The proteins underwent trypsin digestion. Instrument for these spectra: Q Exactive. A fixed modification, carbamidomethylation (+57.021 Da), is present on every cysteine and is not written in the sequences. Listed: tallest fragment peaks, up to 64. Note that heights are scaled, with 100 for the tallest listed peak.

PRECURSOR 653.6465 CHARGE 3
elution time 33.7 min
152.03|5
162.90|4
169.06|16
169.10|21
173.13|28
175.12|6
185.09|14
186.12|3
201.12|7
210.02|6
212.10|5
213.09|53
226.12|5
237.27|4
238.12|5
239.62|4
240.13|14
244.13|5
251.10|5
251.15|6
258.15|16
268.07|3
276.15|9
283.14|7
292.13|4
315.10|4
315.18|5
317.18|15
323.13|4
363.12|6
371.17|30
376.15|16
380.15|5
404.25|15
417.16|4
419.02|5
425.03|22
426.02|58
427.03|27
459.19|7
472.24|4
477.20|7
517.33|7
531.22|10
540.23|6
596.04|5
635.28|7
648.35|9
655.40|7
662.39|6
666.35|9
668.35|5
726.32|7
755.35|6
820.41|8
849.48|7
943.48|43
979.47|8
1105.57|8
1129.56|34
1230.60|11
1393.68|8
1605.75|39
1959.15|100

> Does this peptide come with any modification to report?
No modification to report.

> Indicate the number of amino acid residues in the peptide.
It contains 17 residues.

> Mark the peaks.
943.48 y8, 1605.75 y13, 1129.56 y9, 258.15 y2-H2O, 169.06 b2-NH3, 376.15 internal-PDY, 404.25 y3, 1230.60 y10, 276.15 y2, 1393.68 y11, 517.33 y4, 283.14 b3, 477.20 internal-PDYT, 380.15 internal-DYT, 472.24 y8^2

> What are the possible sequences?
1. ANPAPDYTWSSDHLKEK	99%

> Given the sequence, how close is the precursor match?
The mass error is +0.3 ppm, as the calculated m/z is 653.6463.